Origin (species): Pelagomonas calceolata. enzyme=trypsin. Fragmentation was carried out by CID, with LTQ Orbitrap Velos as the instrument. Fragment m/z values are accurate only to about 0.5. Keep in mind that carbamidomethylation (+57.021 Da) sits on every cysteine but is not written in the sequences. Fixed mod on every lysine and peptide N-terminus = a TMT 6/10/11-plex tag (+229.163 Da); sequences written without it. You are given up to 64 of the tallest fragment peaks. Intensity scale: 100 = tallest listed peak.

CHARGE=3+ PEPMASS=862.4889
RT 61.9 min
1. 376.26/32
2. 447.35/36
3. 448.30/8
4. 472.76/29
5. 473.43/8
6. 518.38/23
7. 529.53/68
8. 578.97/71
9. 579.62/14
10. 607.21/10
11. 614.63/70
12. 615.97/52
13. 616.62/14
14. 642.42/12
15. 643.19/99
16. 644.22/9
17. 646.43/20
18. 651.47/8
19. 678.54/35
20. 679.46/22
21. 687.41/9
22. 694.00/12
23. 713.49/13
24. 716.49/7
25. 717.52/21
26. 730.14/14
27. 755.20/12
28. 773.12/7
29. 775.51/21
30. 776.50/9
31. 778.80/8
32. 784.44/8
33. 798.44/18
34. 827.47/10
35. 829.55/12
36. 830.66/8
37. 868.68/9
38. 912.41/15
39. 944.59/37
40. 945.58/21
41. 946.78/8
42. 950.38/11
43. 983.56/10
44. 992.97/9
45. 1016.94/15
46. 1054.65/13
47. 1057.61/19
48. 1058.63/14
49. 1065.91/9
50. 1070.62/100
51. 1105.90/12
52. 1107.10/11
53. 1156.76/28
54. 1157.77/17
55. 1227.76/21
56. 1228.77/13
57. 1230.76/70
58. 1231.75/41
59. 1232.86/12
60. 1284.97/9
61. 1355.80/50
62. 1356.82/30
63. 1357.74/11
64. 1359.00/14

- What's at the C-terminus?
  It is lysine (K).

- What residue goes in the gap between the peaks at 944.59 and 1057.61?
  That is a gap of 113.02, so it matches leucine or isoleucine (L/I) (residue mass 113.08).

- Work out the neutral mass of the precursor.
  2584.445 Da, the result of (m/z minus 1.00728) times 3.

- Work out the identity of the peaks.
  376.26 y1
447.35 y2
518.38 y3
646.43 y4
775.51 y5
945.58 y7
473.43 y7 2+
1230.76 y10
615.97 y10 2+
651.47 y11 2+
950.38 y18 2+
687.41 b4
944.59 b7
1057.61 b8
529.53 b8 2+
1156.76 b9
578.97 b9 2+
1227.76 b10
614.63 b10 2+
643.19 b11 2+
1355.80 b12
678.54 b12 2+
1105.90 b21 2+
827.47 b6-H2O
448.30 y2 isotope
776.50 y5 isotope
946.78 y7 isotope
1058.63 b8 isotope
1157.77 b9 isotope
1228.77 b10 isotope
1231.75 y10 isotope
1356.82 b12 isotope

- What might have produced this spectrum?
  LNETSAVLVAGAPSTVAEQAAK
Conf.: firm
Not ruled out: none

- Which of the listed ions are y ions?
  y1, y2, y3, y4, y5, y7, y10, y11 and y18.

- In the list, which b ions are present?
  b4, b7, b8, b9, b10, b11, b12 and b21.